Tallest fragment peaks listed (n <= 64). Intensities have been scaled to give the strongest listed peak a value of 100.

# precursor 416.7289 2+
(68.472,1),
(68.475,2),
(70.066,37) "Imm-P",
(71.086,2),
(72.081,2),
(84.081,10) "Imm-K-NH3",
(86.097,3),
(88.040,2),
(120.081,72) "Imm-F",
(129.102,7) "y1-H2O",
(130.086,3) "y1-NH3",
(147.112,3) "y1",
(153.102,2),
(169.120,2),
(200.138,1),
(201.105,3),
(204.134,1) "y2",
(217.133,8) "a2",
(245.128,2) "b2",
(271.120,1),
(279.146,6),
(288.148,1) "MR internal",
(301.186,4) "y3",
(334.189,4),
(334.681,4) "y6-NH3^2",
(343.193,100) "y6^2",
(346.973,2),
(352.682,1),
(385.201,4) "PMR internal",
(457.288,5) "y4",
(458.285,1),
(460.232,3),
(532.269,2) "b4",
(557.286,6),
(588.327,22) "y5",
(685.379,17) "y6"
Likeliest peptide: FPMRPGK, probability 99%
Mods: none | Formula: C38H61N11O8S | Monoisotopic mass: 831.4425 Da | Explained intensity: 87% | Cleavages seen: 6 of 6 | Precursor neutral mass: 831.443 Da | Residues whose order the peaks leave open: none

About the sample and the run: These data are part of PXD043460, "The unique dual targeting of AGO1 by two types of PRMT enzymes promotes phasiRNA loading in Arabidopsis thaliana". Material from Arabidopsis thaliana was analysed. SDS-PAGE band excised, reduced (DTT), alkylated (iodoacetamide), in-gel trypsin digest; nanoLC C18 (Easy-nLC 1000) coupled to Q Exactive Plus, positive mode, DDA top10 HCD. Sample conditions: extract: in-gel trypsin digest. Proteolysis was carried out with trypsin.